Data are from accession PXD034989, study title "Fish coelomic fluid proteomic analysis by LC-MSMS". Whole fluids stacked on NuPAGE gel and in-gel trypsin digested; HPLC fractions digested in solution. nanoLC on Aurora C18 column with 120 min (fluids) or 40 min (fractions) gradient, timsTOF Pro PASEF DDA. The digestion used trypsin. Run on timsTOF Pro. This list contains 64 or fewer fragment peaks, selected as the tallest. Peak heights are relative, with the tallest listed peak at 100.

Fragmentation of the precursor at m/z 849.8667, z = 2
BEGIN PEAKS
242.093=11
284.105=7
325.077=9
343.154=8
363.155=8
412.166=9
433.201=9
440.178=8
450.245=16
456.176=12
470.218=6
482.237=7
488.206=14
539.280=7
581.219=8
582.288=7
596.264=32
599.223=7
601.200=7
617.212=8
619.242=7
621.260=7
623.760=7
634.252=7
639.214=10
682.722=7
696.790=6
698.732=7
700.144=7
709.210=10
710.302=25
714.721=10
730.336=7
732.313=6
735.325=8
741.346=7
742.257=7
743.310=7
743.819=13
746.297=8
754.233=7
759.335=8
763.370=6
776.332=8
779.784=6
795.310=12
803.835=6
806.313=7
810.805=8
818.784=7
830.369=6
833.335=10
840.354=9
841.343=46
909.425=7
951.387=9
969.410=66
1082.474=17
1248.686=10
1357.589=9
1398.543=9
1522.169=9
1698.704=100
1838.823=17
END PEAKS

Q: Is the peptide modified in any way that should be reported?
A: Yes, specifically carbamidomethylation on C6.

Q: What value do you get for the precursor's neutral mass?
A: 1697.719 Da, from (m/z − 1.00728) × 2.

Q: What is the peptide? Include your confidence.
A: GGVENC(+57.02)LQMNYEER
Certainty: 99%
Runners-up: nothing close

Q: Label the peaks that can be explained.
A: 343.154 b4; 433.201 y3; 440.178 b5-NH3; 596.264 y4; 599.223 b6-H2O; 710.302 y5; 743.310 y11^2+; 743.819 y11^2+ iso1; 840.354 b8-H2O; 841.343 y6; 951.387 y7-H2O; 969.410 y7; 1082.474 y8; 1698.704 p